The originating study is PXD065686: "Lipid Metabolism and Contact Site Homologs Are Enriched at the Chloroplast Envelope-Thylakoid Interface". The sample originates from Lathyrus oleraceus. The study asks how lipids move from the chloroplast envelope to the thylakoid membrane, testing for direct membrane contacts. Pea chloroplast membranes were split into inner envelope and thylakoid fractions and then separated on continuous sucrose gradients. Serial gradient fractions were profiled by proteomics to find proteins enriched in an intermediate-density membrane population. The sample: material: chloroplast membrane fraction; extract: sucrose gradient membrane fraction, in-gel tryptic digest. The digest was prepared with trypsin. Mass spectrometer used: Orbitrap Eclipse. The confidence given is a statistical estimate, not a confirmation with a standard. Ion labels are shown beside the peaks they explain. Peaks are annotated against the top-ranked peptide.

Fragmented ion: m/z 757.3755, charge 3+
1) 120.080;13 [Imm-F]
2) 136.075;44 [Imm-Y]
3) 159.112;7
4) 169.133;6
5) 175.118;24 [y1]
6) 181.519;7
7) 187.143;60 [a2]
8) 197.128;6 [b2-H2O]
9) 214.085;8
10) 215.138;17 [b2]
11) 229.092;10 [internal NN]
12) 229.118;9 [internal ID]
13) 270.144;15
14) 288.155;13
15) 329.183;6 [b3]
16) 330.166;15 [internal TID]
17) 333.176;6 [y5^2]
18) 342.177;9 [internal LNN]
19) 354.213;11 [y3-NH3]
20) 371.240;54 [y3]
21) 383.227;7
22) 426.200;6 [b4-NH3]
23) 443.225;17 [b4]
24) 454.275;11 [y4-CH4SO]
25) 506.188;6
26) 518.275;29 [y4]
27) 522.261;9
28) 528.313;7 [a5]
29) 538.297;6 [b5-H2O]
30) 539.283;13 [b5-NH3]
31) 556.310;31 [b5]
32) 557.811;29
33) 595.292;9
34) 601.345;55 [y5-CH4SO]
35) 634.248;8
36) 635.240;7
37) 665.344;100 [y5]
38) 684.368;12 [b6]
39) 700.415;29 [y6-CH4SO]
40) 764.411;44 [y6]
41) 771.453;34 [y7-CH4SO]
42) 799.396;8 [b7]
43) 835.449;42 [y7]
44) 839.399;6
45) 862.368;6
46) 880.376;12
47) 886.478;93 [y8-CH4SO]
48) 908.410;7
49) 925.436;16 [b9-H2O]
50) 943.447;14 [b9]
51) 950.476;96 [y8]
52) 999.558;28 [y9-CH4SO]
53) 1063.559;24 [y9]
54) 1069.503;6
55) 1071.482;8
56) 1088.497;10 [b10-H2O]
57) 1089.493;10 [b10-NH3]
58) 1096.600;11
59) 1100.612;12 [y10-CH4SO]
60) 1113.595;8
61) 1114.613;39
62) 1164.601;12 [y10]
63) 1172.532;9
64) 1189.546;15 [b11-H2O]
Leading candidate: TLNNIQDGSYTIDAVFM(+15.99)PVR
Estimated confidence: secure
Monoisotopic mass: 2269.1049 Da; Precursor error: -0.1 ppm; Share of listed intensity explained: 81%; Bonds covered: 16 of 19; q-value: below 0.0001; Protein: DNA-directed RNA polymerase subunit alpha (rpoA, P13911); Residues: 160-179; Protein's organism: Pisum sativum